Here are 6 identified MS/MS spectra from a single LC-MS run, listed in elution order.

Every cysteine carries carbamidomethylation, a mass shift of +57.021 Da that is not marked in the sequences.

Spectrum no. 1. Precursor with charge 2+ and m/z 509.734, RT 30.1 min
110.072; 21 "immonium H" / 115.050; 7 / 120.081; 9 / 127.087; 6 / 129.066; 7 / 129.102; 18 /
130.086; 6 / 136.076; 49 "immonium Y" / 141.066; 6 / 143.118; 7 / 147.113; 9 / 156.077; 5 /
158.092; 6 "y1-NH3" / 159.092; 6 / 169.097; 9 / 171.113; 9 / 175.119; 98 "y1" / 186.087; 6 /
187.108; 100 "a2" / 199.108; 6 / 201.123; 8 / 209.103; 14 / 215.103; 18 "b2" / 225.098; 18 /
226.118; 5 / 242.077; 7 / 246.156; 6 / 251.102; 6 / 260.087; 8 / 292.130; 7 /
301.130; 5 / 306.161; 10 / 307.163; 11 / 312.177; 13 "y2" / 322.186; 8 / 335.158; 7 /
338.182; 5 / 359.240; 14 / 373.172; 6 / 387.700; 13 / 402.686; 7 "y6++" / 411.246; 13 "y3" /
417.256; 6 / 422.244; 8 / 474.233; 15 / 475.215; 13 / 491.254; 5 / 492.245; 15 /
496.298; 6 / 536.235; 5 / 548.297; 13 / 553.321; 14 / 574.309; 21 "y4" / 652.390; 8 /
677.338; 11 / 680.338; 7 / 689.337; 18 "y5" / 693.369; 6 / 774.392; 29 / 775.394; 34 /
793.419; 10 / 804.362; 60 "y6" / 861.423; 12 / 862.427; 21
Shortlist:
* DVDDYVHR	secure
PTMs: none; Cleavages seen: 6 of 7; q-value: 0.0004; Protein match: RNA helicase (A0A0F7SFG0); Precursor neutral mass: 1017.453 Da

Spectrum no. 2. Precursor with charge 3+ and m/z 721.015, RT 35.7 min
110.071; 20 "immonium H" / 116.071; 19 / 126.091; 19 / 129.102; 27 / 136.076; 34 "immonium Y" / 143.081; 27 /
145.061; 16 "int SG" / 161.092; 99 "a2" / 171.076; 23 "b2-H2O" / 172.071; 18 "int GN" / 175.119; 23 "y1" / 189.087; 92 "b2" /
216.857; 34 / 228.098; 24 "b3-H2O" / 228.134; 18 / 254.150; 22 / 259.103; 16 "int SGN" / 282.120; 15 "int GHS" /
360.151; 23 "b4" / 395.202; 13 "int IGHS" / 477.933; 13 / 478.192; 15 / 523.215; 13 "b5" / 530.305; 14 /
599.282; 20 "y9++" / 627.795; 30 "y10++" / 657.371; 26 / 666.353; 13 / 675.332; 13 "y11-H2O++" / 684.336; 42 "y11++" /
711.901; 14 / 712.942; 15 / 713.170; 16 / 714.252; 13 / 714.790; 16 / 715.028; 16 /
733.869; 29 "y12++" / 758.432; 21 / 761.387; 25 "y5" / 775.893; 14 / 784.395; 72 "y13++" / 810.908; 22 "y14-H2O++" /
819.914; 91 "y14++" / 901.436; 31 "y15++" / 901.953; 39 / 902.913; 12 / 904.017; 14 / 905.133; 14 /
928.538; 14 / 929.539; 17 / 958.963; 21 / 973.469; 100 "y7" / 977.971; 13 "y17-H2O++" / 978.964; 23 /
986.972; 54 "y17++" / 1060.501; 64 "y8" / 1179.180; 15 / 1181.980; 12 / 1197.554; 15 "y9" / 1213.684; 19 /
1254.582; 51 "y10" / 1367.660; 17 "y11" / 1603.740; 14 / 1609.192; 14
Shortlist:
* TSGNYATVIGHSPDENK[+114.0429]TR	secure
PTMs: a diglycine remnant of ubiquitin on K17; Cleavages seen: 12 of 18; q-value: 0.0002; Protein match: 60s ribosomal protein l2 l8 (A0A0F7SJP3); Precursor neutral mass: 2160.023 Da

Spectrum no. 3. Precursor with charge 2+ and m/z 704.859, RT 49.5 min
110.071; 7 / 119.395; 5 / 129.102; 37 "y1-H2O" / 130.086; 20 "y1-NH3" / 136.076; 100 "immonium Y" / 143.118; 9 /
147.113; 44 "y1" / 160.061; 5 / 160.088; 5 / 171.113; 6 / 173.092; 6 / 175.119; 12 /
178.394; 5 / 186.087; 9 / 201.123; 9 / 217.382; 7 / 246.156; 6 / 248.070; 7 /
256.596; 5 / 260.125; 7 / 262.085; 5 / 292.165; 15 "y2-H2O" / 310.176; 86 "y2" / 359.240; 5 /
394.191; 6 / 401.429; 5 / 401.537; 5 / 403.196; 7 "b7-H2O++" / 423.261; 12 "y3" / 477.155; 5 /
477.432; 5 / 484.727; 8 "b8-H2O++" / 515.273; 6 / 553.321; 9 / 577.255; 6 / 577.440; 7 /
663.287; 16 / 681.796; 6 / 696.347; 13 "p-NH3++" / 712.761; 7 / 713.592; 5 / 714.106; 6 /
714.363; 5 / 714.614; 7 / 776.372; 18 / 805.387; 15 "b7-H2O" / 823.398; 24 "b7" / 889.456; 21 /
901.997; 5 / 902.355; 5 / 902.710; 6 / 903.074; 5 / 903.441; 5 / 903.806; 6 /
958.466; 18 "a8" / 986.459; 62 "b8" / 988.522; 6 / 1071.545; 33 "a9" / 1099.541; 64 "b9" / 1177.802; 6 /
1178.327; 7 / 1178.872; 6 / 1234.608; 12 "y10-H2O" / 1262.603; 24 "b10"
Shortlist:
* RVETYSSYIYK	probable
PTMs: none; Cleavages seen: 4 of 10; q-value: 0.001; Protein match: Histone H2B (A0A0F7SFU6); Precursor neutral mass: 1407.703 Da
Likely interfering peptide: ATSCVLICEAQR [z=2] - b2 at 173.092, y1 at 175.119, b3 at 260.125, y5 at 663.287, y6 at 776.372, y7 at 889.456, y8 at 988.522

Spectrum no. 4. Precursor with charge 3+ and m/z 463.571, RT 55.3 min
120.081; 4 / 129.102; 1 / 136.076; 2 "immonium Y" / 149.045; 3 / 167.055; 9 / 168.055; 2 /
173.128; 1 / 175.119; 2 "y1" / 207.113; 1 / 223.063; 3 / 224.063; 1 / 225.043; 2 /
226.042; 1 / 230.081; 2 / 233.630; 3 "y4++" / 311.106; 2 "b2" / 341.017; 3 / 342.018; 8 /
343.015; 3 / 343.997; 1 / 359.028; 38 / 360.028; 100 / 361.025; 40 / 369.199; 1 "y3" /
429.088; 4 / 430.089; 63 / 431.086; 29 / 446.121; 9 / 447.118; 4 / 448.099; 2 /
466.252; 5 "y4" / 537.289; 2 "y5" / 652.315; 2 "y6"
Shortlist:
* YM[+15.9949]ITVIDAPGHR	probable
PTMs: oxidation on M2; Cleavages seen: 6 of 11; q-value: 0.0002; Precursor neutral mass: 1387.691 Da

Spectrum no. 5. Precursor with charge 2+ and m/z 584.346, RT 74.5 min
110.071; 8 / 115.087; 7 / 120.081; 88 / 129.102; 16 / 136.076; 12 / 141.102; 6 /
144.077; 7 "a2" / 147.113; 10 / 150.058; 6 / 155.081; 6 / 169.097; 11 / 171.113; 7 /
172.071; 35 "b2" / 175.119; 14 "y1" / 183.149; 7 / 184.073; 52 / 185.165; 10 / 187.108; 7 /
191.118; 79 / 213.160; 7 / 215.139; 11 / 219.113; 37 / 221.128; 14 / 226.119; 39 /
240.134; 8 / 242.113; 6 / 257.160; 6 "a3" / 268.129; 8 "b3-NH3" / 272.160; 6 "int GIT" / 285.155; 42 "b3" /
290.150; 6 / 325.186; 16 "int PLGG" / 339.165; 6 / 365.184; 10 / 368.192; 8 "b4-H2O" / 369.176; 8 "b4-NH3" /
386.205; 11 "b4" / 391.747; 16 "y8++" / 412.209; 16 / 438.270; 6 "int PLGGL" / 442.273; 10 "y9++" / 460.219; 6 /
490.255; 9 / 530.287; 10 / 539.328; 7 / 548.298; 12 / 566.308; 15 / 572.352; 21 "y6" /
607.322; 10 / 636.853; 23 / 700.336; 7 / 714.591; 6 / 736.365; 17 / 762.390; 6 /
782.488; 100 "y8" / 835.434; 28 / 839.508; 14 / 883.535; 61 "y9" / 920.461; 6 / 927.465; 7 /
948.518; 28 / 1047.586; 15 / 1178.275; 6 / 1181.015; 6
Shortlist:
* NGITPLGGLVAR	probable
PTMs: none; Cleavages seen: 5 of 11; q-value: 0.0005; Protein match: homocitrate synthase (A0A0F7SHU4); Precursor neutral mass: 1166.677 Da

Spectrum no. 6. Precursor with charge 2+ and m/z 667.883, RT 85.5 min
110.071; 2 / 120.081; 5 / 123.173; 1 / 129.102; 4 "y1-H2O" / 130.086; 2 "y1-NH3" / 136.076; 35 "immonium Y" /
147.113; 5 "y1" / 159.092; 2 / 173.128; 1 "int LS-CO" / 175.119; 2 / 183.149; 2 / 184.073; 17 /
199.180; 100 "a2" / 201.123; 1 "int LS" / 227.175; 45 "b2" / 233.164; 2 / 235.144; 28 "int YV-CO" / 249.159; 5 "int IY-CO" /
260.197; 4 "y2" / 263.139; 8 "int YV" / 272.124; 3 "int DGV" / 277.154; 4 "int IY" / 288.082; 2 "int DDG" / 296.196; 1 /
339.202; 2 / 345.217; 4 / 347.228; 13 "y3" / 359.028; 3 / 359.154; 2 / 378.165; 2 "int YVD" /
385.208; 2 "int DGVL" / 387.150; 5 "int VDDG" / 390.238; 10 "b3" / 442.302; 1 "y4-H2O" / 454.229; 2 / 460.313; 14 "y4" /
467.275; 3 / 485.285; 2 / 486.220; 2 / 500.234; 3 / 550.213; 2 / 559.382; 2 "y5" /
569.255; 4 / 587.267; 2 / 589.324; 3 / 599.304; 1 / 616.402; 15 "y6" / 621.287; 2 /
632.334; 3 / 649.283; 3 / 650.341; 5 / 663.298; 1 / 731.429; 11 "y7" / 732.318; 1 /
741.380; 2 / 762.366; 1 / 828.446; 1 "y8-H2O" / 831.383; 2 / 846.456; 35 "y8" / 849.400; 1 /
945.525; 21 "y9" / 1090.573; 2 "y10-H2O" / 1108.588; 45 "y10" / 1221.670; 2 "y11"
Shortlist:
* LIYVDDGVLSLK	secure
PTMs: none; Cleavages seen: 11 of 11; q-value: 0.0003; Protein match: Pyruvate kinase (A0A0F7SM74); Precursor neutral mass: 1333.751 Da

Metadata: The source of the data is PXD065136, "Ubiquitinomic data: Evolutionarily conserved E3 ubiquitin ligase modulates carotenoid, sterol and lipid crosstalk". The biological source of the sample is Phaffia rhodozyma. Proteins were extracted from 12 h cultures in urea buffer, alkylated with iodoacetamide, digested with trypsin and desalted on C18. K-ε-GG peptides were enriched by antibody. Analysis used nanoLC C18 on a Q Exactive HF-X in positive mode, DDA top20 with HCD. Experimental condition: strain: CBS 6938; material: cells; time: 12 h culture; extract: K-ε-GG ubiquitin remnant peptide enrichment. Digested with trypsin. Spectra from Q Exactive HF-X, fragmentation method HCD.